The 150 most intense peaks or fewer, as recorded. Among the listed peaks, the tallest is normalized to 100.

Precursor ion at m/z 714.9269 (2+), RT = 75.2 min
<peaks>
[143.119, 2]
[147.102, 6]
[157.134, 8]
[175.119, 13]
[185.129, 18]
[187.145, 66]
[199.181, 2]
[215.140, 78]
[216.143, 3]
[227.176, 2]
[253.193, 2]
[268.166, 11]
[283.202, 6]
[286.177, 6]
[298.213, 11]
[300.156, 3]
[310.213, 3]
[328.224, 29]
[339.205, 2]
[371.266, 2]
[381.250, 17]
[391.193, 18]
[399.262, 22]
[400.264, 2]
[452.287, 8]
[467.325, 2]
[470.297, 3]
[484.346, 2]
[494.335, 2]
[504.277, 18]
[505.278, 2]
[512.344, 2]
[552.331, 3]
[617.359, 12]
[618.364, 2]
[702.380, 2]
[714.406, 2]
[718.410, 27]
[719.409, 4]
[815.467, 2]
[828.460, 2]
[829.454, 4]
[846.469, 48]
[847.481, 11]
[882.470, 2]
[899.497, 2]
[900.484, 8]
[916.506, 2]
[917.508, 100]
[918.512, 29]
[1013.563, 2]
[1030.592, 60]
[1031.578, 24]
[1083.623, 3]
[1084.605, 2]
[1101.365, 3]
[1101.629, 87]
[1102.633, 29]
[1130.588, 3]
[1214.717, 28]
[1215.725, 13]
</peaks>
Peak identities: 157.134 is int. IA-CO, 175.119 is y1, 185.129 is int. IA, 187.145 is a2, 199.181 is int. LI-CO, 215.140 is b2, 216.143 is b2 isotope, 227.176 is int. LI, 298.213 is int. LIA, 310.213 is b3-H2O, 328.224 is b3, 371.266 is a4, 381.250 is b4-H2O, 391.193 is y3, 399.262 is b4, 400.264 is b4 isotope, 494.335 is b5-H2O, 504.277 is y4, 505.278 is y4 isotope, 512.344 is b5, 617.359 is y5, 618.364 is y5 isotope, 718.410 is y6, 719.409 is y6 isotope, 828.460 is y7-H2O, 846.469 is y7, 899.497 is y8-H2O, 900.484 is y8-NH3, 917.508 is y8, 918.512 is y8 isotope, 1013.563 is y9-NH3, 1030.592 is y9, 1083.623 is y10-H2O, 1084.605 is y10-NH3, 1101.629 is y10, 1102.633 is y10 isotope, 1214.717 is y11, 1215.725 is y11 isotope
Putative peptide: TLIALAQTIISER
Conf.: very high, 99%
Close rivals: none in contention
Modified residues: none; Chemical formula: C63H113N17O20; Calculated mass: 1427.8348 Da; Precursor mass error: +3.1 ppm; Matched intensity: 88%; Bond coverage: 10 of 12; Protein's organism: Brucella abortus; Order taken from the database: T1-L2, S11-E12
Probably mixed in: GELVDTLADLIDR [z=2] - 300.156 is b3, 702.380 is y6, 815.467 is y7, 916.506 is y8

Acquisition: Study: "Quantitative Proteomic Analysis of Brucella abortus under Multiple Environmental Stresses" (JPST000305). The sample was sourced from Brucella abortus. Brucella abortus was exposed for 3 h to seven single stresses (serum, nutrient starvation, acid/heat/salt/osmotic, peroxide/nitric oxide, oxygen deficiency, iron limitation, polymyxin B) and a combined multi-stress, then compared with a control grown in tryptic soy broth. Label-free proteomics quantified the proteome changes, with two biological and two technical replicates per condition. Sample details: strain: 104-M; material: cells. Digestion enzyme: trypsin. Analysis was carried out on Q Exactive.